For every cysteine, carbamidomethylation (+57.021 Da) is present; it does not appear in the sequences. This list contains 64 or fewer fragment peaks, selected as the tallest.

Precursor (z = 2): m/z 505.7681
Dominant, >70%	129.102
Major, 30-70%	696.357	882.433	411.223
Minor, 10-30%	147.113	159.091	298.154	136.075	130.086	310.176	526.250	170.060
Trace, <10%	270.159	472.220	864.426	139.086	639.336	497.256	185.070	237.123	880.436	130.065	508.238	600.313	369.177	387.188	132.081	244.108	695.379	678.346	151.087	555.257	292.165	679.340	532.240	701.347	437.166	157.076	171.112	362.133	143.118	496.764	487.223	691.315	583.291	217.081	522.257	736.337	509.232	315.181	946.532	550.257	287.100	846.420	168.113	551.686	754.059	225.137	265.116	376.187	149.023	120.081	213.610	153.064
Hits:
#1 KWGIN[Deamidated]TYK (confidence 0.99)
Mods: deamidation on N5 | Elemental formula: C48H71N11O13 | Backbone bonds with an ion: 7 of 7 | Observed mass: 1009.522 Da | Stretches of unproven order: none
Annotation: 129.102 [y1-H2O], 130.086 [y1-NH3], 136.075 [imm Y], 143.118 [internal GI-CO], 147.113 [y1], 159.091 [imm W], 171.112 [internal GI], 217.081 [internal N[Deamidated]T], 237.123 [internal TY-CO], 244.108 [internal WG], 265.116 [internal TY], 292.165 [y2-H2O], 298.154 [b2-NH3], 310.176 [y2], 315.181 [b2], 387.188 [internal GIN[Deamidated]T], 411.223 [y3], 472.220 [internal WGIN[Deamidated]], 496.764 [parent-H2O²⁺], 497.256 [parent-NH3²⁺], 508.238 [y4-H2O], 526.250 [y4], 583.291 [b5-NH3], 600.313 [b5], 639.336 [y5], 678.346 [y6-H2O], 696.357 [y6], 846.420 [b7-H2O], 864.426 [b7], 882.433 [y7]

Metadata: Species of origin: Homo sapiens. The digest was prepared with trypsin. The spectra were recorded with HCD fragmentation.